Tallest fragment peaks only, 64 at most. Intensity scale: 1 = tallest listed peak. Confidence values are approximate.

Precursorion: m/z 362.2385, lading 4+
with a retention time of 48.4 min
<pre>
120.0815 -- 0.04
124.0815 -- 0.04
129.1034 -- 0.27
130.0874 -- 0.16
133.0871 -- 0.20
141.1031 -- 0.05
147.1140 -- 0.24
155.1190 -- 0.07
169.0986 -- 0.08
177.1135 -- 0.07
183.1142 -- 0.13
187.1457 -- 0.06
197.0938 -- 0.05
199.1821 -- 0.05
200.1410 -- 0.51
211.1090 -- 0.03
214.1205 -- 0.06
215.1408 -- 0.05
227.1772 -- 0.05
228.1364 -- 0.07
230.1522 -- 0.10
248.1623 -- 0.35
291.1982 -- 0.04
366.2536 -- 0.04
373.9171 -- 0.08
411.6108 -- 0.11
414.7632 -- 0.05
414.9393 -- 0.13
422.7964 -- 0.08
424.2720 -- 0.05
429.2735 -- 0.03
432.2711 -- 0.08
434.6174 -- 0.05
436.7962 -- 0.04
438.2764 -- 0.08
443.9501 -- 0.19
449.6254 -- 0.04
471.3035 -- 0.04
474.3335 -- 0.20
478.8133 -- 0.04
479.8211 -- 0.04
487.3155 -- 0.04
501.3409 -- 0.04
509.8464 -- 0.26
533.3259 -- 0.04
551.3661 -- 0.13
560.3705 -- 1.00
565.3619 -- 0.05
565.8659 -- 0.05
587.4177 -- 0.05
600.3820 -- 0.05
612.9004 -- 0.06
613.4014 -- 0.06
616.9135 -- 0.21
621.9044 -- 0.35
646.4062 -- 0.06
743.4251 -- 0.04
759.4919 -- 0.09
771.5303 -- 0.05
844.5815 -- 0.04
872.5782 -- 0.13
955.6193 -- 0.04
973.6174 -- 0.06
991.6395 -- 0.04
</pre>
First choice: VNLTFRKILLTK
Confidence in the match: almost certain
Mods: none; Explained intensity: 59%; Cleavages seen: 8 of 11; From protein: DNA oxidative demethylase ALKBH2 (ALKBH2, Q6NS38); Residues: 249-260; Protein's organism: Homo sapiens
What each peak is:
120.0815 → F immonium
129.1034 → y1-H2O
130.0874 → y1-NH3
147.1140 → y1
187.1457 → internal-LT-CO
197.0938 → b2-NH3
199.1821 → internal-IL-CO
200.1410 → internal-NL-CO
214.1205 → b2
215.1408 → internal-LT
227.1772 → internal-IL
228.1364 → internal-NL
230.1522 → y2-H2O
248.1623 → y2
373.9171 → y9^3
411.6108 → y10^3
449.6254 → y11^3
474.3335 → y4
509.8464 → y8^2
533.3259 → internal-TFRK
551.3661 → y9-H2O^2
560.3705 → y9^2
587.4177 → y5
616.9135 → y10^2

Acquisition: The sample analysed here came from Homo sapiens. The protease used was trypsin. MS2 fragmentation method: HCD.